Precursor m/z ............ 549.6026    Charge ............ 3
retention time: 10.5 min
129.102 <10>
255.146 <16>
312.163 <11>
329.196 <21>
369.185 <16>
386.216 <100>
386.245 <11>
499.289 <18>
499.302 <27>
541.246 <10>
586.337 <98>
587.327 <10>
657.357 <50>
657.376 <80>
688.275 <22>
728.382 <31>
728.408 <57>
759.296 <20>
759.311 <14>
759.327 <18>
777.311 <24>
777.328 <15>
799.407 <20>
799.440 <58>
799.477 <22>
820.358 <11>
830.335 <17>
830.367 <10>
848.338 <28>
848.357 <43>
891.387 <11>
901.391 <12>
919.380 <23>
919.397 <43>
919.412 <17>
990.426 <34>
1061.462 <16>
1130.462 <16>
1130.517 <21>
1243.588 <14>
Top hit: EDARSM(ox)AAAAASLGGPR
Estimated probability: 99%
Other candidates: none
Formula: C65H111N23O25S
Explained intensity: 66%
Cleavages seen: 8 of 16
Organism: Homo sapiens
Measured neutral mass: 1645.786 Da
Order taken from the database: E1-A7, G15-R17
Peak annotations: y(2)-NH3 at 255.15, y(3)-NH3 at 312.16, y(3) at 329.20, y(4)-NH3 at 369.19, y(4) at 386.22, y(5) at 499.30, b(5)-H2O at 541.25, y(6) at 586.34, y(7) at 657.38, b(6)-H2O at 688.28, y(8) at 728.41, b(7)-H2O at 759.31, b(7) at 777.33, y(9) at 799.44, b(8)-H2O at 830.34, b(8) at 848.36, b(9)-H2O at 901.39, b(9) at 919.40, b(10) at 990.43, b(11) at 1061.46, b(13)-H2O at 1243.59

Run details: The sample was sourced from Homo sapiens. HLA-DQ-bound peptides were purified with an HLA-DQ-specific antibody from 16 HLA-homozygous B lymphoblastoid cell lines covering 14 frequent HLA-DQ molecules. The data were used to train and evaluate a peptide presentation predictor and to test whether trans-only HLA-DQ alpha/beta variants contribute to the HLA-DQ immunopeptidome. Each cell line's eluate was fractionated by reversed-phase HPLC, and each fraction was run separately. Sample conditions: run type: fraction series; strain: IHW09090; material: HLA-homozygous B lymphoblastoid cells; medium: RPMI with 15% fetal bovine serum and sodium pyruvate; extract: HLA-DQ-bound peptides (SPVL3 antibody affinity eluate); fraction: RP-HPLC fraction 20. No protease digestion was performed before the peptides were measured. The peptides were measured on TripleTOF 5600.